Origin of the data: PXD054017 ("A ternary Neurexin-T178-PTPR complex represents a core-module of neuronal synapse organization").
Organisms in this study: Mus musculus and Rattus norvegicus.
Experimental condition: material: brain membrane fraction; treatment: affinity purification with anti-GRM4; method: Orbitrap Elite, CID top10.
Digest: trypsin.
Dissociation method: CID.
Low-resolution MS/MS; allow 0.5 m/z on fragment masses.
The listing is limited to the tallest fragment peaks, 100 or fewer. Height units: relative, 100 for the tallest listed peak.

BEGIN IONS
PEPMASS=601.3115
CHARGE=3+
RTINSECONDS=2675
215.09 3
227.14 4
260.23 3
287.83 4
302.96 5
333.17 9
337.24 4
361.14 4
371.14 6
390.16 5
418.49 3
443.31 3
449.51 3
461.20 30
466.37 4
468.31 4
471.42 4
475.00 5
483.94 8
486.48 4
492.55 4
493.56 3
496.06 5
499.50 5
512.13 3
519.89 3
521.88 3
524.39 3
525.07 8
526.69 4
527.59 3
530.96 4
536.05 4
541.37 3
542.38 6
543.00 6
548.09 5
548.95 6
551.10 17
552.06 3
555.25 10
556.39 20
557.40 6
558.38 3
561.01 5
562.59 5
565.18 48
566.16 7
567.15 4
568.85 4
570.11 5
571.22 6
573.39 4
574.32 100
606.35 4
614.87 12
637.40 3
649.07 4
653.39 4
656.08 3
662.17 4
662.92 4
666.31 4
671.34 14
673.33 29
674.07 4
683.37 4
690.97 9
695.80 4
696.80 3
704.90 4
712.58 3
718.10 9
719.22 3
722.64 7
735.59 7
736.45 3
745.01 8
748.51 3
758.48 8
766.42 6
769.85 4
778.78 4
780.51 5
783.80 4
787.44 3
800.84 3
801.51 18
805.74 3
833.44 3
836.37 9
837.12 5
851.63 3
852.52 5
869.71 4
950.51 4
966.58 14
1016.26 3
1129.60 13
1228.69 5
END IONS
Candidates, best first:
- SLISHQDANYVIQSAR, firm
Chemical formula: C77H124N24O26
Monoisotopic mass: 1800.9119 Da
Intensity explained: 47%
Bonds covered: 8 of 15
Protein match: Low affinity immunoglobulin gamma Fc region receptor III-A (Fcgr3a, Q6XPU4)
Position in protein: 64-79
Organism: Rattus norvegicus
Observed mass: 1800.913 Da
Peak identities: y(3) = 333.17; y(4) = 461.20; b(9)(2+) = 483.94; b(10)-H2O(2+) or y(5)-H2O = 556.39; b(10)(2+) = 565.18; y(5) = 574.32; b(11)(2+) = 614.87; b(6) = 666.31; b(12)(2+) = 671.34; y(6) = 673.33; y(14)(2+) = 801.51; y(7) = 836.37; b(8) = 852.52; y(8) = 950.51; b(9) = 966.58; b(10) = 1129.60; b(11) = 1228.69